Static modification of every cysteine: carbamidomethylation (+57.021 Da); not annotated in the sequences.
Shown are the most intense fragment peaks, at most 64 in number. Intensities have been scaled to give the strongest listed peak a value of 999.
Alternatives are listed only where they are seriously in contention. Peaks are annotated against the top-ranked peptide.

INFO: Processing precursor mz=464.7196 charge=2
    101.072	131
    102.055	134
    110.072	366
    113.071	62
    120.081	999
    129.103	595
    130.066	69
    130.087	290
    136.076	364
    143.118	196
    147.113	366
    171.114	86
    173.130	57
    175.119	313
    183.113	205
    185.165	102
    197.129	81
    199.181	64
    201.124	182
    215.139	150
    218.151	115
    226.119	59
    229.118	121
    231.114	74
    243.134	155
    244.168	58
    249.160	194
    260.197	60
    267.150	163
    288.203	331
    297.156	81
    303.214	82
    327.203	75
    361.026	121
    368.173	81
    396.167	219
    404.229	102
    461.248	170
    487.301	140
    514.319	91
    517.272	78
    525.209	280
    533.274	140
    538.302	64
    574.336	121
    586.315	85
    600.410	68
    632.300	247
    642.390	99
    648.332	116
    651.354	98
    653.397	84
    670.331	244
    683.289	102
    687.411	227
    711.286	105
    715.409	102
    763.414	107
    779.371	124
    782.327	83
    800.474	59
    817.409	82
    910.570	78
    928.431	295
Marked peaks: 147.11 y1, 218.15 y2, 404.23 y3, 533.27 y4, 670.33 y5, 817.41 y6, 396.17 b3, 525.21 b4, 711.29 b5, 782.33 b6, 129.10 y1-H2O, 130.09 y1-NH3, 201.12 y2-NH3, 231.11 a2, 368.17 a3, 683.29 a5, 928.43 precursor, 101.07 imm Q, 102.06 imm E, 110.07 imm H, 120.08 imm F
Rank 1: [Gln->pyro-Glu]-QFHEWAK
Estimated confidence: confident, 99%
Modified residues: cyclisation to pyroglutamate on the N-terminus
Chemical formula: C45H57N11O11
Matched intensity: 48%
Cleavages seen: 6 of 6
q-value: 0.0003
Protein: Retrotransposon hotspot (RHS) protein 1 (Tb927.5.295b, B2ZWB7)
Position in protein: 445-451
Observed mass: 927.425 Da
Order not shown by the fragments: none

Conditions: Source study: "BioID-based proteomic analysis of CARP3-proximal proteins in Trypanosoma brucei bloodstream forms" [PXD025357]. The origin of the sample is Trypanosoma brucei. The sample: material: cells; time: bloodstream form. The digesting enzyme was trypsin. The experiment used Q Exactive as its mass spectrometer. Fragments with a clear isotope pattern were recalculated as singly charged ions.